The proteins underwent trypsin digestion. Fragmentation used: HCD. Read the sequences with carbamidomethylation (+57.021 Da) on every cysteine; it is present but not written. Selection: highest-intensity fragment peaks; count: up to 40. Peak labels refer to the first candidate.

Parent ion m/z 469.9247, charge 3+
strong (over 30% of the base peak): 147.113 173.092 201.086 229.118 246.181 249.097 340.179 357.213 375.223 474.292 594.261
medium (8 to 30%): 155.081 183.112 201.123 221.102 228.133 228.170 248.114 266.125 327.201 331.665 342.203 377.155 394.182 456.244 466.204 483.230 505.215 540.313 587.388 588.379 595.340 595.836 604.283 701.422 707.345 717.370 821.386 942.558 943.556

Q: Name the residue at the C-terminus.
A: Lysine, K.

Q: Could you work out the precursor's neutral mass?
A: 1406.752 Da, calculated as (m/z − 1.00728) × 3.

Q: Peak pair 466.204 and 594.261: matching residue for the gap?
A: It works out to 128.057, which fits glutamine (Q) (residue mass 128.059).

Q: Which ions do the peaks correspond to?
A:
147.11,y1+
173.09,a2+
201.09,b2+
201.12,VE-CO internal
228.13,LN internal
228.17,y2-H2O+
229.12,VE internal
246.18,y2+
266.13,QH internal
327.20,NIV internal
342.20,IVE internal
357.21,y3-H2O+
375.22,y3+
394.18,QHQ internal
456.24,NIVE internal
466.20,b4+
474.29,y4+
540.31,y9++
594.26,b5+
595.34,y10-H2O++
701.42,y6+
707.35,b6+
821.39,b7+
942.56,y8+
943.56,y8+ 13C

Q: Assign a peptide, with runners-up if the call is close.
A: AEQHQLNIVEVK (99%)

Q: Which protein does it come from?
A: Uncharacterized protein (B9G79_02020, A0A1Z3N4M5, Bdellovibrio bacteriovorus), residues 92 to 103.

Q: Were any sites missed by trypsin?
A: No site was missed.